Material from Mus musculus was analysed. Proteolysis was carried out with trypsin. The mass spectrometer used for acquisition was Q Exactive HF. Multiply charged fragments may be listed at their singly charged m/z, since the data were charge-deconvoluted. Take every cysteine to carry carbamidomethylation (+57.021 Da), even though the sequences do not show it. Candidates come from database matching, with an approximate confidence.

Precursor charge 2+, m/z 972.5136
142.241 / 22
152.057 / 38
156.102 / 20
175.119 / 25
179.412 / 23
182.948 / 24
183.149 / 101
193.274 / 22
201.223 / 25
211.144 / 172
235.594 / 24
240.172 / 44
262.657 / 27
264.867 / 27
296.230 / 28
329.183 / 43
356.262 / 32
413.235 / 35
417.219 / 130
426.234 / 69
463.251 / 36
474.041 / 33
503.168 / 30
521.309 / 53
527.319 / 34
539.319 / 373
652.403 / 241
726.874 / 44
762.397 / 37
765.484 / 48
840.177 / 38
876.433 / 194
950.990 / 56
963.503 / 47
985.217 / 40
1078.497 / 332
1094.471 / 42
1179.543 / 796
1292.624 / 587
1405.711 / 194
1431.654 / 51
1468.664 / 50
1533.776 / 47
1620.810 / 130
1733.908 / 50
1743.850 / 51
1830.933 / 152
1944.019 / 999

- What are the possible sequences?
    IPLSQLLTSDNMTINQR (confident)

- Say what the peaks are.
  y1 at 175.119 | a2 at 183.149 | b2 at 211.144 | a3 at 296.230 | int. LSQ at 329.183 | y3 at 417.219 | int. PLSQ at 426.234 | b5-H2O at 521.309 | b5 at 539.319 | b6 at 652.403 | y6 at 762.397 | b7 at 765.484 | y7 at 876.433 | precursor-H2O++ at 963.503 | y9 at 1078.497 | y10 at 1179.543 | y11 at 1292.624 | y12 at 1405.711 | y13 at 1533.776 | y14 at 1620.810 | y15 at 1733.908 | y16 at 1830.933 | precursor at 1944.019

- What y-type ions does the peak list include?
  y1, y3, y6, y7, y9, y10, y11, y12, y13, y14, y15 and y16.

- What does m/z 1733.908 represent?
  You are looking at y15 at m/z 1733.908, which corresponds to the last 15 residues (LSQLLTSDNMTINQR), charge 1+.

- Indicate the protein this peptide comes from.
  Extended synaptotagmin-2 (Esyt2, Q3TZZ7), residues 542 to 558.

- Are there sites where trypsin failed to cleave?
  None.